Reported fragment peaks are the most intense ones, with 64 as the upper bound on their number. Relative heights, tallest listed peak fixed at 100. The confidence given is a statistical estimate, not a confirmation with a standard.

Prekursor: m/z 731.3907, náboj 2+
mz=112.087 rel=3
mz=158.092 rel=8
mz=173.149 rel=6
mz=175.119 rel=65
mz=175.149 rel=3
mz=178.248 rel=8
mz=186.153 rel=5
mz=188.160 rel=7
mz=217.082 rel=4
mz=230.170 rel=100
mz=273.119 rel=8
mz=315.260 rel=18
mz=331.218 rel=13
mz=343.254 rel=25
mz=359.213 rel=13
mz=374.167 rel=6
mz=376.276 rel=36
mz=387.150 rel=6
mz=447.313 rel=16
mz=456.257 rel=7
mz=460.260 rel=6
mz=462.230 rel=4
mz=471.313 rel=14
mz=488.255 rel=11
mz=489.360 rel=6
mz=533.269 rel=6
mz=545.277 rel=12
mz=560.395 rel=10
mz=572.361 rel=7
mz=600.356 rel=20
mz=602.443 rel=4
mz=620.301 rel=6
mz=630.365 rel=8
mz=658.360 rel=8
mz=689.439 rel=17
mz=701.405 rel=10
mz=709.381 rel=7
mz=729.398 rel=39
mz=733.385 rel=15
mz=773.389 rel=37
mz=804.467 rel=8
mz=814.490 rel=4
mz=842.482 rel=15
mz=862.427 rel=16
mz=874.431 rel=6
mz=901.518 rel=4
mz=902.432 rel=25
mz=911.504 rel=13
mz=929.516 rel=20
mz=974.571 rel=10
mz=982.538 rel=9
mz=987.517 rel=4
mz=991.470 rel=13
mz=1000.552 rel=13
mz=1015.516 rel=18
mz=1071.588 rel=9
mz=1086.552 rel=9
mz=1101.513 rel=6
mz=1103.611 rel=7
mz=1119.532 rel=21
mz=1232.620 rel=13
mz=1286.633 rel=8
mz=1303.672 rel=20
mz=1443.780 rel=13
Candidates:
  [+229.1629]-LQEELSAATDR [very high]
Elemental formula: C58[13C]4H105N16[15N]O23 | Theoretical neutral mass: 1460.7674 Da | Share of listed intensity explained: 57% | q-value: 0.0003 | Species: Homo sapiens | Residues the ladder does not order: T9-D10
Ion assignments: 175.119 is y1; 462.230 is y4; 533.269 is y5; 620.301 is y6; 733.385 is y7; 862.427 is y8; 991.470 is y9; 1119.532 is y10; 343.254 is b1; 471.313 is b2; 600.356 is b3; 729.398 is b4; 842.482 is b5; 929.516 is b6; 1000.552 is b7; 1071.588 is b8; 158.092 is y1-NH3; 273.119 is y2-NH3; 374.167 is y3-NH3; 1101.513 is y10-H2O; 911.504 is b6-H2O; 982.538 is b7-H2O; 315.260 is a1; 572.361 is a3; 701.405 is a4; 814.490 is a5; 901.518 is a6; 217.082 is internal TD; 387.150 is internal QEE; 112.087 is imm. R-NH3; 230.170 is intact tag

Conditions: Organism(s): Homo sapiens. Proteins were digested with trypsin. The spectra were recorded on Q Exactive.